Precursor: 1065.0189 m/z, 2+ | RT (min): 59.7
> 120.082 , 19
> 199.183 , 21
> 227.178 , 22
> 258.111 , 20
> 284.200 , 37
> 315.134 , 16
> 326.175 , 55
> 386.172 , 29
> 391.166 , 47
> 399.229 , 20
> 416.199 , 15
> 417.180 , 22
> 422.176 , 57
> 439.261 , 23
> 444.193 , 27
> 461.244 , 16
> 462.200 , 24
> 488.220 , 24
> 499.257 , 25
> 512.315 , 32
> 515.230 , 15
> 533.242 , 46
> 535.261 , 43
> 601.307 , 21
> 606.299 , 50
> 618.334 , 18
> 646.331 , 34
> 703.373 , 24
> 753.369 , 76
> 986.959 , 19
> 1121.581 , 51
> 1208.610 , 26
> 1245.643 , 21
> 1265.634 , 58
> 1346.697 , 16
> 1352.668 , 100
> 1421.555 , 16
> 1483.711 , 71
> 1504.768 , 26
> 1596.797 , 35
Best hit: FGADAALMSGSGPTIFALC(cam)DK, 0.99
Mods: carbamidomethylation on C19; Molecular formula: C93H145N23O30S2; Theoretical neutral mass: 2127.9969 Da; Precursor mass error: +12.4 ppm; Matched intensity: 63%; Protein: 4-diphosphocytidyl-2-C-methyl-D-erythritol kinase (ispE, A0AAW9JT63); Residues: 238-258; Observed mass: 2128.023 Da; Order taken from the database: F1-D4, G12-I15, C19-K21
Fragment assignments:
> 120.082 , 19 (Imm-F)
> 199.183 , 21 (n/a)
> 227.178 , 22 (n/a)
> 258.111 , 20 (int(ADA))
> 284.200 , 37 (n/a)
> 315.134 , 16 (int(GADA))
> 326.175 , 55 (n/a)
> 386.172 , 29 (n/a)
> 391.166 , 47 (b4)
> 399.229 , 20 (n/a)
> 416.199 , 15 (n/a)
> 417.180 , 22 (n/a)
> 422.176 , 57 (y3)
> 439.261 , 23 (n/a)
> 444.193 , 27 (b5-18)
> 461.244 , 16 (n/a)
> 462.200 , 24 (b5)
> 488.220 , 24 (n/a)
> 499.257 , 25 (n/a)
> 512.315 , 32 (n/a)
> 515.230 , 15 (b6-18)
> 533.242 , 46 (b6)
> 535.261 , 43 (y4)
> 601.307 , 21 (n/a)
> 606.299 , 50 (y5)
> 618.334 , 18 (a7)
> 646.331 , 34 (b7)
> 703.373 , 24 (n/a)
> 753.369 , 76 (y6)
> 986.959 , 19 (n/a)
> 1121.581 , 51 (y10)
> 1208.610 , 26 (y11)
> 1245.643 , 21 (n/a)
> 1265.634 , 58 (y12)
> 1346.697 , 16 (n/a)
> 1352.668 , 100 (y13)
> 1421.555 , 16 (n/a)
> 1483.711 , 71 (y14)
> 1504.768 , 26 (n/a)
> 1596.797 , 35 (y15)
Likely interfering peptide: IIGIDLGTTNSAVAVLEGGEAK/2 at m/z 1064.59, with 227.178 -> b2; 284.200 -> b3; 461.244 -> y5; 512.315 -> b5; 703.373 -> y7

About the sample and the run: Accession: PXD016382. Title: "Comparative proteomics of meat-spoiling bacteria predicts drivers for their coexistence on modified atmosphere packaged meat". Experimental condition: material: bacterial cells; medium: meat simulation medium; time: exponential growth phase. Proteolysis: trypsin. Spectra were acquired by HCD fragmentation; the instrument was Q Exactive HF-X.